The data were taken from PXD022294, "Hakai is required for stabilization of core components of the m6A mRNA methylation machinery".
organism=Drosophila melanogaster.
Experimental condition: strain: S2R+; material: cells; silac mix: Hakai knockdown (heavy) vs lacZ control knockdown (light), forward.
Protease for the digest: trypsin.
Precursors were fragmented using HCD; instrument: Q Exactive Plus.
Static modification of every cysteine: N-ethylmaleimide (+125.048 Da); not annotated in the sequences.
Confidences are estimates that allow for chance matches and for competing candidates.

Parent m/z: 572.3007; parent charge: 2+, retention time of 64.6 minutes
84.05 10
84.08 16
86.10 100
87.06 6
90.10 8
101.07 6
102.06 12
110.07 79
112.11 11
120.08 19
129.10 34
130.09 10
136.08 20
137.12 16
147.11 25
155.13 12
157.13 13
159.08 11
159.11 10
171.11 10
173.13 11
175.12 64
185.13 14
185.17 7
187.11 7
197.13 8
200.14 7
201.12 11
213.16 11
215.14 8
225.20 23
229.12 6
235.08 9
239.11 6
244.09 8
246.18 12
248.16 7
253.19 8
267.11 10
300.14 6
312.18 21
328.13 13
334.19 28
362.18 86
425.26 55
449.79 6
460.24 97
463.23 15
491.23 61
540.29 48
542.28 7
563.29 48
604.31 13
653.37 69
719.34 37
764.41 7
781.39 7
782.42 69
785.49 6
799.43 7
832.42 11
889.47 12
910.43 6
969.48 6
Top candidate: (pyro)-QLHELDLHR [99%]
Calculated mass: 1142.5833 Da
Precursor mass error: +3.1 ppm
Share of listed intensity explained: 70%
Bond coverage: 7 of 8
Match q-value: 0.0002
From protein: Tubulin-specific chaperone E (Tbce, A1Z6J5)
Residues: 262-270
Organism: Drosophila melanogaster
Ion assignments:
84.05 10 a1
84.08 16 ?
86.10 100 L/I immonium
87.06 6 ?
90.10 8 ?
101.07 6 Q immonium
102.06 12 E immonium
110.07 79 H immonium
112.11 11 ?
120.08 19 ?
129.10 34 ?
130.09 10 ?
136.08 20 ?
137.12 16 ?
147.11 25 ?
155.13 12 ?
157.13 13 ?
159.08 11 ?
159.11 10 ?
171.11 10 ?
173.13 11 ?
175.12 64 y1
185.13 14 ?
185.17 7 ?
187.11 7 ?
197.13 8 a2
200.14 7 ?
201.12 11 internal LD-CO
213.16 11 ?
215.14 8 ?
225.20 23 ?
229.12 6 internal LD
235.08 9 ?
239.11 6 internal HE-CO
244.09 8 ?
246.18 12 ?
248.16 7 ?
253.19 8 ?
267.11 10 internal HE
300.14 6 ?
312.18 21 y2
328.13 13 ?
334.19 28 a3
362.18 86 b3
425.26 55 y3
449.79 6 ?
460.24 97 y7++
463.23 15 a4
491.23 61 b4
540.29 48 y4
542.28 7 ?
563.29 48 parent-H2O++
604.31 13 b5
653.37 69 y5
719.34 37 b6
764.41 7 y6-H2O
781.39 7 ?
782.42 69 y6
785.49 6 ?
799.43 7 ?
832.42 11 b7
889.47 12 ?
910.43 6 ?
969.48 6 b8